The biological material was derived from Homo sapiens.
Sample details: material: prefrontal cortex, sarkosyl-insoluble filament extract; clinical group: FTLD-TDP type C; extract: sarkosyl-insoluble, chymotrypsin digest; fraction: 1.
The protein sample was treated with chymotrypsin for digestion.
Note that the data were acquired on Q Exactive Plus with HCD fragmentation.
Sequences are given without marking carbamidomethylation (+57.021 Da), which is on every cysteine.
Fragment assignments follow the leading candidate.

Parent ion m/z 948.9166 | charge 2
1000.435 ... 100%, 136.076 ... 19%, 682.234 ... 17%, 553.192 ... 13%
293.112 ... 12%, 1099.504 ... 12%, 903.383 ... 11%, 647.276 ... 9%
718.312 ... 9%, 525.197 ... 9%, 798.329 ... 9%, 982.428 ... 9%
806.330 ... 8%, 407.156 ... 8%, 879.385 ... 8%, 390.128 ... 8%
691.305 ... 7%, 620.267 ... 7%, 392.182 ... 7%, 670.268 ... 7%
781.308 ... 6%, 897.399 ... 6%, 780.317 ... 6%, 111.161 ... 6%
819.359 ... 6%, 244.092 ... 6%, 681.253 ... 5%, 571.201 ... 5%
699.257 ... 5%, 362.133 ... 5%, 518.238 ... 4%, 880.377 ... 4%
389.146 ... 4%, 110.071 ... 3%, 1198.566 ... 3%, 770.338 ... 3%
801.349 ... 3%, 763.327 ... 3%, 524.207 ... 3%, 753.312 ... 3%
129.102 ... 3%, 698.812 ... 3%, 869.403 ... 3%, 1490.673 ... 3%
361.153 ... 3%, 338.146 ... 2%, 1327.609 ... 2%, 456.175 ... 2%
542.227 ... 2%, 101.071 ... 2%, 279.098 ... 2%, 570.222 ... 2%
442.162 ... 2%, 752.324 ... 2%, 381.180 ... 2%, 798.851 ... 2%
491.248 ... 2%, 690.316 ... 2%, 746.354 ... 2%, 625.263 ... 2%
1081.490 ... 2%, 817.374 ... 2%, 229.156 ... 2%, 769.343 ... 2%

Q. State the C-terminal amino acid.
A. Y, tyrosine.

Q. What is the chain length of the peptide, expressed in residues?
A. The peptide is 16 residues long.

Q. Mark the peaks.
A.
620.267: y5
691.305: y6 +A
806.330: y7 +N(+0.98)
903.383: y8 +P
1000.435: y9 +P
1099.504: y10 +V
1198.566: y11 +V
1327.609: y12 +E
1490.673: y13 +Y
244.092: b2 +QD
407.156: b3 +Y
570.222: b4 +Y
699.257: b5 +E
798.329: b6 +V
897.399: b7 +V
982.428: y9-H2O
1081.490: y10-H2O
389.146: b3-H2O
390.128: b3-NH3
553.192: b4-NH3
681.253: b5-H2O
682.234: b5-NH3
780.317: b6-H2O
781.308: b6-NH3
879.385: b7-H2O
880.377: b7-NH3
698.812: b12-H2O 2+
763.327: b13-H2O 2+
798.851: b14-H2O 2+
101.071: a1
542.227: a4
770.338: a6
869.403: a7
279.098: internal DY
293.112: internal YE
338.146: internal AHE
392.182: internal YEV
442.162: internal DYY
456.175: internal YYE
491.248: internal YEVV
518.238: internal PPN(+0.98)AH
571.201: internal DYYE
647.276: internal PPN(+0.98)AHE
110.071: immonium H
136.076: immonium Y

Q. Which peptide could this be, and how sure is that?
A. QDYYEVVPPN(+0.98)AHEATY (99%)

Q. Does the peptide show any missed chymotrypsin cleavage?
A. 2 altogether: after Y3 and Y4.